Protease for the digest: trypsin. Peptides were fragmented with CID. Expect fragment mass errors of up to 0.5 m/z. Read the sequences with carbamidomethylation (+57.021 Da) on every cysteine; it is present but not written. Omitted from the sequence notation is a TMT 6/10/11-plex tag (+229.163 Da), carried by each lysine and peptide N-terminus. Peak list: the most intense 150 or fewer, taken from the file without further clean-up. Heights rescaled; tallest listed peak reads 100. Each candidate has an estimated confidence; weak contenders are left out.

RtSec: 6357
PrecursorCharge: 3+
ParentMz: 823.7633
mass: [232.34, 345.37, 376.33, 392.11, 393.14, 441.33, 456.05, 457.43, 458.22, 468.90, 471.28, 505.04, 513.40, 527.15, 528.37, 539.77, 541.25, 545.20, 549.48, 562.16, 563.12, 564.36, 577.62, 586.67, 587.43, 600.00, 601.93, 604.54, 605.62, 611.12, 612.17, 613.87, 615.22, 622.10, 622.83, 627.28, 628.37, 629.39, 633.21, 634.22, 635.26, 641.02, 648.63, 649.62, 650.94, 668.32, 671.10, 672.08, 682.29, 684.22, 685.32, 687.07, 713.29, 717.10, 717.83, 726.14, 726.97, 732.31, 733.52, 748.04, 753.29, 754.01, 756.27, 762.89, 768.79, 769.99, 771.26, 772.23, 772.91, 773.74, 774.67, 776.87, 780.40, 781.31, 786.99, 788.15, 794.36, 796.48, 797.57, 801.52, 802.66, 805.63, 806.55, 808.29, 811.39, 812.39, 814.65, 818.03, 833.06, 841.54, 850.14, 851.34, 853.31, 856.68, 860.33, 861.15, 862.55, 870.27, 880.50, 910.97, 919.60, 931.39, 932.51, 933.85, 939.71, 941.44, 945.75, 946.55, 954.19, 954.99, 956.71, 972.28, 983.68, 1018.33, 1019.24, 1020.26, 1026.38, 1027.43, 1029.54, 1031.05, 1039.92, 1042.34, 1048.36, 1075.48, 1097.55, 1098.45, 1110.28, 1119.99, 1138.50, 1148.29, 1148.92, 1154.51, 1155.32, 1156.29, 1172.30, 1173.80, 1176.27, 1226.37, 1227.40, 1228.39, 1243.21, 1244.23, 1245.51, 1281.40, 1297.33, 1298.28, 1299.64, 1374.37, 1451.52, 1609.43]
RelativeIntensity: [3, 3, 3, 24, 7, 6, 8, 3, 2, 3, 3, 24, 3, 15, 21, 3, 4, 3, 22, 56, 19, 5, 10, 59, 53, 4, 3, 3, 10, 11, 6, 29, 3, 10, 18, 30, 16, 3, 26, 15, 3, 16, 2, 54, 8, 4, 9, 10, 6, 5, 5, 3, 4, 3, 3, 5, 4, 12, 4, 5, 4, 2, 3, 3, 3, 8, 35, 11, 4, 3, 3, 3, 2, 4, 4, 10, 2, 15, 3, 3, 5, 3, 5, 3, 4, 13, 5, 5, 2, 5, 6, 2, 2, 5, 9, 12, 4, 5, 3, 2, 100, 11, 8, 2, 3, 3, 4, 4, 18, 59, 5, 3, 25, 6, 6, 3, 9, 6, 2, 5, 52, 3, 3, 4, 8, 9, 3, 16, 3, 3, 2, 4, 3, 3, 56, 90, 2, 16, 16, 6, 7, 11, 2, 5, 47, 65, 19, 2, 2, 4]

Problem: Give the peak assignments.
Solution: 392.11 [y3], 393.14 [y3 isotope], 505.04 [y4], 528.37 [b3], 549.48 [b10 2+], 562.16 [y5], 563.12 [y5 isotope], 586.67 [y12 2+], 622.10 [y13 2+], 627.28 [b4], 628.37 [b4 isotope], 633.21 [y6], 649.62 [b12 2+], 684.22 [b5], 732.31 [y7], 769.99 [b15 2+], 771.26 [b6], 772.23 [b6 isotope], 796.48 [b16-H2O 2+], 860.33 [y8], 931.39 [y9], 932.51 [y9 isotope], 954.99 [b19 2+], 1018.33 [y10], 1026.38 [b9], 1027.43 [b9 isotope], 1039.92 [b21 2+], 1075.48 [y11], 1097.55 [b10], 1119.99 [b22 2+], 1172.30 [y12], 1226.37 [b11 or y13-NH3], 1451.52 [b14]

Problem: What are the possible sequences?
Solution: NLAVGSPSAAEAPGSAQVAGLCGR (firm, 99%)

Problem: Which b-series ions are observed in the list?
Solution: b3, b4, b5, b6, b9, b10, b12, b14, b15, b19, b21 and b22.

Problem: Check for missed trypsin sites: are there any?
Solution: No.

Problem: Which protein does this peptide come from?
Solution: Amyloid beta precursor like protein 1 (Aplp1, Q03157, Mus musculus), residues 39 to 62.